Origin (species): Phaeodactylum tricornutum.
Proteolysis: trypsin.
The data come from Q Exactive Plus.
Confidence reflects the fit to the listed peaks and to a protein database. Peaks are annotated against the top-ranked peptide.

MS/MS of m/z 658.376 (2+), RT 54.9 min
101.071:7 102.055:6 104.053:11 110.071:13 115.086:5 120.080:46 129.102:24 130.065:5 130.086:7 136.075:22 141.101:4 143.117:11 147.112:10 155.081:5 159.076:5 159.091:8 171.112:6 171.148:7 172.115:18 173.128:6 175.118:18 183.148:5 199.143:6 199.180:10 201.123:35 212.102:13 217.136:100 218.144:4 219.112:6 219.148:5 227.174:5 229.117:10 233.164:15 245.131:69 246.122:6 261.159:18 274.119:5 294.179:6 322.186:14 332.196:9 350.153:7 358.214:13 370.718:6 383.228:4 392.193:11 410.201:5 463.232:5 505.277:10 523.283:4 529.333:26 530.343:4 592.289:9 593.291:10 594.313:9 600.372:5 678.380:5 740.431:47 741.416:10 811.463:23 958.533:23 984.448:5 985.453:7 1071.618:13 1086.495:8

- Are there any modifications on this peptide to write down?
  No reportable modification.

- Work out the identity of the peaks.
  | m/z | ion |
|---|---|
| 147.112 | y1 |
| 529.333 | y5 |
| 322.186 | y6^2+ |
| 740.431 | y7 |
| 370.718 | y7^2+ |
| 811.463 | y8 |
| 958.533 | y9 |
| 1071.618 | y10 |
| 245.131 | b2 |
| 358.214 | b3 |
| 505.277 | b4 |
| 129.102 | y1-18 |
| 130.086 | y1-17 |
| 201.123 | y2-17 |
| 217.136 | a2 |
| 199.180 | int II-28 |
| 212.102 | int PN |
| 219.112 | int FA |
| 227.174 | int II |
| 233.164 | int IF-28 |
| 261.159 | int IF |
| 332.196 | int IFA |
| 383.228 | int PTIA |
| 410.201 | int PNPT |
| 523.283 | int PNPTI |
| 104.053 | immonium M |
| 120.080 | immonium F |

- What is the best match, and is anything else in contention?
  - MIIFAPNPTIAK [firm, 99%]

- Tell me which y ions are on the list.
  y1, y5, y6, y7, y8, y9 and y10.

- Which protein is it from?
  60S ribosomal protein L18a (PTTT1_LOCUS14136, A0A8J9T2G5), residues 30 to 41.

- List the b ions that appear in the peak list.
  b2, b3 and b4.